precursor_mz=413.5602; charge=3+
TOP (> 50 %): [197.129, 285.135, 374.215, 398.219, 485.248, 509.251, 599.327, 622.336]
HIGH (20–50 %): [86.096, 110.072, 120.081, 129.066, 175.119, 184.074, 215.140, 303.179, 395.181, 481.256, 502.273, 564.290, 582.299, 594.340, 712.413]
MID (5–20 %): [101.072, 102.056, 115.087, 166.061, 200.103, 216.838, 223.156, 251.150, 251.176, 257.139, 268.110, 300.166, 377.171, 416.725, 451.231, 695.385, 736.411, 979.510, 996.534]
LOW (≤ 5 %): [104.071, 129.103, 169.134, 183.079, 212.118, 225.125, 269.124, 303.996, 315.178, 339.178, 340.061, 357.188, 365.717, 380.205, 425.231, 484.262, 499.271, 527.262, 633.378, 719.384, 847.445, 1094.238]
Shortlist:
- EIFHLPQAQR (secure, 99%)
PTMs: none
Calculated monoisotopic mass: 1237.6568 Da
Precursor error: +1.6 ppm
Explained intensity: 74%
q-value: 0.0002
Precursor neutral mass: 1237.659 Da
Annotation: 86.096 imm(L/I) | 101.072 imm(Q) | 102.056 a1 | 110.072 imm(H) | 120.081 imm(F) | 175.119 y1 | 200.103 int QA | 215.140 a2 | 223.156 int HL-CO | 225.125 b2-H2O | 251.150 int HL | 257.139 int FH-CO | 285.135 int FH | 300.166 y5^2 | 303.179 y2 | 357.188 y3-NH3 | 374.215 y3 | 398.219 int IFH | 416.725 y7-NH3^2 | 484.262 y4-H2O | 485.248 y4-NH3 | 502.273 y4 | 509.251 b4-H2O | 527.262 b4 | 582.299 y5-NH3 | 599.327 y5 | 622.336 b5-H2O | 695.385 y6-NH3 | 712.413 y6 | 719.384 b6-H2O | 847.445 b7-H2O | 979.510 y8-NH3 | 996.534 y8

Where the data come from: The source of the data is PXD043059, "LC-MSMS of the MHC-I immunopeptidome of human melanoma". The sample material stems from Homo sapiens. Conditions of this sample: extract: MHC class I immunoprecipitated peptides. There was no protease digestion in this experiment. The data come from orbitrap.